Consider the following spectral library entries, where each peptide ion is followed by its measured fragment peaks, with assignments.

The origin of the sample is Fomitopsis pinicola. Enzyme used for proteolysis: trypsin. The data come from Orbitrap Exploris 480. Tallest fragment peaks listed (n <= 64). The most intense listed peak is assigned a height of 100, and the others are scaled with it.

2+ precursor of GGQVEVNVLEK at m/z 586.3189
129.103 17 y_1-H2O
130.087 6 y_1-NH3
132.076 11
136.076 7
147.113 13 y_1
174.358 4
174.475 4
174.496 4
175.119 18
178.135 5
179.137 5
183.112 11
214.120 7
215.114 7 a_3
217.137 11
226.530 11
226.562 37
228.134 16
229.116 5
243.109 32 b_3
254.113 5
258.145 6 y_2-H2O
272.172 100
276.156 7 y_2
310.179 6
314.182 4
376.189 5
389.240 12 y_3
442.231 6 internal VEVN
531.965 5
555.304 5
602.348 10 y_5
603.333 5
701.422 13 y_6
718.351 14
812.453 7 y_7-H2O
830.462 27 y_7
831.445 26
929.531 14 y_8
945.497 6
Confidence: 99%

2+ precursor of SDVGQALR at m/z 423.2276
129.102 21
130.086 4
131.081 9
147.112 10
157.060 24
157.083 4
157.133 95
159.113 48
175.071 21 a_2
175.118 26 y_1
185.128 39
186.087 15
187.107 20
193.711 3
203.065 35 b_2
216.135 3
226.532 21
226.564 33
234.144 19
234.934 5
237.123 10
249.160 4
252.947 5
252.982 4
257.126 10 internal GQA
268.129 5
271.176 5 y_2-NH3
303.215 4
310.912 5
314.146 8
320.149 4
328.917 18
328.965 19
329.701 11
329.960 7
342.215 5 y_3-NH3
346.970 12
356.194 8 internal VGQA
359.239 22 y_3
399.235 5
404.251 12
406.857 5
417.259 7
440.838 6
475.287 10
487.298 10 y_4
488.872 4
527.296 7 y_5-NH3
528.290 7
530.775 4
544.318 100 y_5
589.330 18
643.388 42 y_6
658.401 37
660.366 55
Confidence: 98%

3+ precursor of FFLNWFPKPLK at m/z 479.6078
120.081 85 imm. F
129.103 6 y_1-H2O
147.113 8 y_1
155.998 5
159.092 10 imm. W
165.760 6
226.156 8 internal PK
226.540 100
226.571 35
226.916 6
259.051 6
267.149 16 a_2
295.144 10 b_2
357.251 14 y_3
582.398 15 y_5
729.473 7 y_6
750.619 6
1246.679 6
1394.661 6
Confidence: 99%

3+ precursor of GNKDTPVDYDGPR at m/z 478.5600
125.511 8
129.103 28
129.445 7
133.851 7
136.076 25 imm. Y
142.060 7
147.113 15
157.111 6
157.119 6
157.134 32
158.139 7
158.964 9
159.113 10
171.150 20
175.119 31 y_1
185.128 18
185.165 14
190.066 8
226.551 85
230.908 7
247.618 7
248.918 11
266.927 10
295.149 7
298.143 7 b_6-H2O++
307.152 7 b_6++
318.186 8
324.898 11
329.194 33 y_3
342.903 38
360.915 100
372.694 64
378.925 32
379.886 13
384.884 18
397.895 9
402.893 12
414.183 11
422.229 8
444.217 15 y_4
454.902 31
455.674 9
459.268 12
472.909 17
516.251 16
607.310 40
608.325 16
671.388 15
722.310 21 y_6
744.377 27
760.428 14
768.381 8
770.453 18
1062.562 7
Confidence: 99%